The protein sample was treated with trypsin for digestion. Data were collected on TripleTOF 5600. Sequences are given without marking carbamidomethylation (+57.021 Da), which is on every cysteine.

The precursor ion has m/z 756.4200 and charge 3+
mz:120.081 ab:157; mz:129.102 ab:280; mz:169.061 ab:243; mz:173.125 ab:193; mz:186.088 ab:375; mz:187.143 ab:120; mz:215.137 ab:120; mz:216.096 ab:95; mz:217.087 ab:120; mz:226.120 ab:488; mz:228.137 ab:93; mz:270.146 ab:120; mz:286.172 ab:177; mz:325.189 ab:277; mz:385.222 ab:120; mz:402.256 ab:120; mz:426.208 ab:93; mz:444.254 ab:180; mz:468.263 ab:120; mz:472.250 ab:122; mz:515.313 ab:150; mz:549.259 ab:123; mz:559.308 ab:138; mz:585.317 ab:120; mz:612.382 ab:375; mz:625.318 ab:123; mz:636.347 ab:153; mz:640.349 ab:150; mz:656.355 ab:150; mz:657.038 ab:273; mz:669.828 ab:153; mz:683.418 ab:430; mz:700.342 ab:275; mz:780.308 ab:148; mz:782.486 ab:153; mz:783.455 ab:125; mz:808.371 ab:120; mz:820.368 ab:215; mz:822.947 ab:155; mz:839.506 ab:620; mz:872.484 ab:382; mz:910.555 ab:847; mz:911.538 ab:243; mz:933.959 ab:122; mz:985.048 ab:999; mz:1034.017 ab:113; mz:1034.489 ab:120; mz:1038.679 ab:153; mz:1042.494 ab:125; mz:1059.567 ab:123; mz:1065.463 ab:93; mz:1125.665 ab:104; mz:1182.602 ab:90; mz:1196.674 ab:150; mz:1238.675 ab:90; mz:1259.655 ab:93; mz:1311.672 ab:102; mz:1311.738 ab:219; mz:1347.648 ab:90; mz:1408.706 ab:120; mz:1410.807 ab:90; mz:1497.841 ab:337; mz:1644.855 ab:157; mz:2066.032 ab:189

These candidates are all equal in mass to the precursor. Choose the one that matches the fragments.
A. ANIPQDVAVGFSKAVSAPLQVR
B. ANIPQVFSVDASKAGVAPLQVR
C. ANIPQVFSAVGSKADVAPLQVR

Answer B: ANIPQVFSVDASKAGVAPLQVR. Matched b and y fragment ions: 5 for A, 13 for B and 9 for C.

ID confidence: high
Assignments:
612.382  y5
683.418  y6
782.486  y7
839.506  y8
910.555  y9
1125.665  y11
1311.738  y13
1410.807  y14
1497.841  y15
822.947  y16²⁺
872.484  y17²⁺
985.048  y19²⁺
186.088  b2
385.222  y3-NH3
169.061  b2-NH3
226.120  int PQ
325.189  int NIP
120.081  Imm-F